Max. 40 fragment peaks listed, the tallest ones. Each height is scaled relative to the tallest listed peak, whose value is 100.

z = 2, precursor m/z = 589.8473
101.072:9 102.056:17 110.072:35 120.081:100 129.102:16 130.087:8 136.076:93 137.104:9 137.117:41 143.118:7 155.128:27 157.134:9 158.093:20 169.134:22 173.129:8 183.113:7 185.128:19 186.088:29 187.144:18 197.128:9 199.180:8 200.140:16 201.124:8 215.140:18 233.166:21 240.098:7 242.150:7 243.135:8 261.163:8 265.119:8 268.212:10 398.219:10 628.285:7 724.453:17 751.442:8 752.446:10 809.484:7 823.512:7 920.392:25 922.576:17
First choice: NAAIAVLEELK(+8)
ID confidence: 0.99
Mods: a heavy SILAC label on K11
Formula: C46[13C]6H91N11[15N]2O17
Theoretical neutral mass: 1177.6798 Da
Mass error: +0.2 ppm
Source protein: Double-stranded RNA-binding protein Staufen homolog 1 (STAU1, O95793)
Observed mass: 1177.680 Da
Order not shown by the fragments: N1-A2, A5-E9
Assigned peaks: 102.056 imm(E); 137.117 y1-H2O; 155.128 y1; 158.093 a2; 186.088 b2; 240.098 b3-NH3; 268.212 y2; 809.484 y7; 922.576 y8

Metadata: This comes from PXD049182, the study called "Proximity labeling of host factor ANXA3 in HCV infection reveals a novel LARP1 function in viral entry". Digested with trypsin. The fragmentation method was HCD, and the measurements were made on Q Exactive.